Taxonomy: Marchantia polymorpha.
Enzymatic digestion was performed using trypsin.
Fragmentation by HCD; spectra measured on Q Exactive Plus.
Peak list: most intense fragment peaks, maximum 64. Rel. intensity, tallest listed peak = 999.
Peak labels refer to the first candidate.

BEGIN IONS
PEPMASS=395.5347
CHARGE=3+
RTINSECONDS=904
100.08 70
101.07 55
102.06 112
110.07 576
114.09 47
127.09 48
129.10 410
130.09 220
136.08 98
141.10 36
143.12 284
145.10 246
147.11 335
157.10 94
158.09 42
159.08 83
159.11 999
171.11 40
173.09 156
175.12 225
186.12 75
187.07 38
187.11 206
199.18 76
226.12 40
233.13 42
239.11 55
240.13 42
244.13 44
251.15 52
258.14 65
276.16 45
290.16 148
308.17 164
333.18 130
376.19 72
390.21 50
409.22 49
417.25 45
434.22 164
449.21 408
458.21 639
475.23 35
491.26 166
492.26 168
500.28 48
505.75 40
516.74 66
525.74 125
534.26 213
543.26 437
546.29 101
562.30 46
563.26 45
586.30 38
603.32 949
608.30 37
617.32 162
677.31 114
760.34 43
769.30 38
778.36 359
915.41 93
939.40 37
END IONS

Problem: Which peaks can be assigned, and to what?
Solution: 147.11: y1, 276.16: y2, 333.18: y3, 434.22: y4, 563.26: y5, 677.31: y6, 778.36: y7, 915.41: y8, 458.21: y8²⁺, 543.26: y10²⁺, 157.10: b2, 376.19: b7²⁺, 130.09: y1-NH3, 258.14: y2-H2O, 760.34: y7-H2O, 449.21: y8-H2O²⁺, 505.75: y9-H2O²⁺, 534.26: y10-H2O²⁺, 129.10: a2, 143.12: int GI-CO, 159.08: int TG, 171.11: int GI, 187.07: int GE, 239.11: int HT, 251.15: int IH, 308.17: int GIH, 409.22: int GIHT, 102.06: immonium E, 110.07: immonium H

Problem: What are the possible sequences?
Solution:
- VGIHTNETGEK [high]

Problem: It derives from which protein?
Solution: DUF1279 domain-containing protein (AXG93_2834s1140, A0A176WH01), residues 159 to 169.

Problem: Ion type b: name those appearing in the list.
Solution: b2 and b7.